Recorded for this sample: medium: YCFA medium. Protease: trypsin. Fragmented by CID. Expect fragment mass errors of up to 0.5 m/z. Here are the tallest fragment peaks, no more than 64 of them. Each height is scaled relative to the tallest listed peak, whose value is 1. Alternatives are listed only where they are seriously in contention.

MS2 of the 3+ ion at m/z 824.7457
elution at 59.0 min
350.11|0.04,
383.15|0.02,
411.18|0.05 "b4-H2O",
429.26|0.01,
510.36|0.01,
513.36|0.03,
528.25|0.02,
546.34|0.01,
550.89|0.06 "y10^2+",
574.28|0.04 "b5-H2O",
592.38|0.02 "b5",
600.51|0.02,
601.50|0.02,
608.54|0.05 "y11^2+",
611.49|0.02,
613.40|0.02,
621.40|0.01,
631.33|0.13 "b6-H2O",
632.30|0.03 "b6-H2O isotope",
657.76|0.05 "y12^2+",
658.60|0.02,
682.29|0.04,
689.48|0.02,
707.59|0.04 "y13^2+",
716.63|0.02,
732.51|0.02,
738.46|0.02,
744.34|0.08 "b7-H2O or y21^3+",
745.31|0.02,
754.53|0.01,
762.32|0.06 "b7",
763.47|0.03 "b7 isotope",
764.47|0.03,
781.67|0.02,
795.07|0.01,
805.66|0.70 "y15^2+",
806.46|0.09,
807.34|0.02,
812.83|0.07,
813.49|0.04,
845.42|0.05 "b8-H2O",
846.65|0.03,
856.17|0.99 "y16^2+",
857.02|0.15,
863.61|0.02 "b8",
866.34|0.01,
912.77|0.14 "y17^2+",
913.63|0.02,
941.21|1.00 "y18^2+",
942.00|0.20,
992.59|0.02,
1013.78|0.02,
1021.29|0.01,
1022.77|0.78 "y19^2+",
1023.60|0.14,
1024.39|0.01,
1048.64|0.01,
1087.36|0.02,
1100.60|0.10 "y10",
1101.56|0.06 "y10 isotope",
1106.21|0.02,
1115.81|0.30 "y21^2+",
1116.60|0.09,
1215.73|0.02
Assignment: ELGEYGITPVVVDPQADADEAKR
Reliability: near certain
Molecular formula: C107H170N28O39; Monoisotopic mass: 2471.2180 Da; Backbone bonds with an ion: 10 of 22; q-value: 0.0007; Protein match: UDP-N-acetyl-D-galactosamine dehydrogenase (SAMN02745229_01345, A0A1M5XVC5); Protein's organism: Butyrivibrio fibrisolvens; Neutral mass: 2471.215 Da